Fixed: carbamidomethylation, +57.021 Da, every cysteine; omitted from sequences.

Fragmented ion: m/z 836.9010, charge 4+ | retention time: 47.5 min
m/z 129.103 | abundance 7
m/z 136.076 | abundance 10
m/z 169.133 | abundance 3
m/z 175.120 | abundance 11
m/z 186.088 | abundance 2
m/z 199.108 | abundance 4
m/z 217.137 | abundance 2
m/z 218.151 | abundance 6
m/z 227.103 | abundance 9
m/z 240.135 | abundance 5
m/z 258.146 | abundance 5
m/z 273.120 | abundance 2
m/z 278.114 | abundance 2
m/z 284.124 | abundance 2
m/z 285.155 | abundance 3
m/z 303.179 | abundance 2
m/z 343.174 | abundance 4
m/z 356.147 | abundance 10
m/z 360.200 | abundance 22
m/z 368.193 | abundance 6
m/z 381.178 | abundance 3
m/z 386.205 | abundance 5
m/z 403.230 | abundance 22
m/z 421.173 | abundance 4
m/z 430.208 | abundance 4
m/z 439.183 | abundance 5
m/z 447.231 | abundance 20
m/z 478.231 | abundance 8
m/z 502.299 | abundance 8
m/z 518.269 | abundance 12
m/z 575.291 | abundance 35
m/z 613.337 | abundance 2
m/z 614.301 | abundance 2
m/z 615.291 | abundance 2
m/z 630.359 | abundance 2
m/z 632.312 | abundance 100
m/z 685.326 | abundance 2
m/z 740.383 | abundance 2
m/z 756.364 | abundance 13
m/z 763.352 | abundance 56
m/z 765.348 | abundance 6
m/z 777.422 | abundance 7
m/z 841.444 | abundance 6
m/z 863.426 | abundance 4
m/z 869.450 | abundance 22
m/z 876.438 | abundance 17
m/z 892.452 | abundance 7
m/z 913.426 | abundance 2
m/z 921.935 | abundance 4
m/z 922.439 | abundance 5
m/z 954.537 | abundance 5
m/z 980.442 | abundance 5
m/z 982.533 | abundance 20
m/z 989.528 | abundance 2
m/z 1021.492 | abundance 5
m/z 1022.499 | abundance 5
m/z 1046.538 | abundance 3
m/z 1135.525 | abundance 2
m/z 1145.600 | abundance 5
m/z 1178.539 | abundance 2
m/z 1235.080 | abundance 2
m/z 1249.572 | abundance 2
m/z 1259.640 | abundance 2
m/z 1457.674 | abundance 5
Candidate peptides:
* EKGAPPPGEPGLSHSGSEQPEQ[+0.9840]TGLLMGGASGGAR, 0.55
* EKGAPPPGEPGLSHSGSEQ[+0.9840]PEQTGLLMGGASGGAR, 0.35
The site of the modification is ambiguous.
From protein: Basal cell adhesion molecule (BCAM, P50895) | Position in protein: 584-618 | Organism: Homo sapiens
Marked peaks under the best match:
| m/z | ion |
|---|---|
| 175.120 | y1 |
| 186.088 | internal GGA |
| 199.108 | internal EP-CO |
| 227.103 | internal EP |
| 240.135 | b2-H2O |
| 258.146 | b2 |
| 273.120 | internal GGAS |
| 284.124 | internal PGE |
| 303.179 | y3 |
| 343.174 | y4-NH3 |
| 356.147 | internal PEQ[+0.9840] |
| 360.200 | y4 |
| 368.193 | b4-H2O |
| 381.178 | internal PPGE |
| 386.205 | b4 |
| 430.208 | y5-NH3 |
| 447.231 | y5 |
| 478.231 | internal PPPGE |
| 518.269 | y6 |
| 575.291 | y7 |
| 614.301 | y8-H2O |
| 615.291 | y8-NH3 |
| 632.312 | y8 |
| 763.352 | y9 |
| 863.426 | b9 |
| 876.438 | y10 |
| 913.426 | b19-NH3 2+ |
| 921.935 | b19 2+ |
| 922.439 | y29 3+ |
| 989.528 | y11 |
| 1046.538 | y12 |
| 1178.539 | b24 2+ |
| 1235.080 | b25 2+ |

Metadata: Species of origin: Homo sapiens. Cleavage enzyme: trypsin. Ion dissociation was performed by HCD.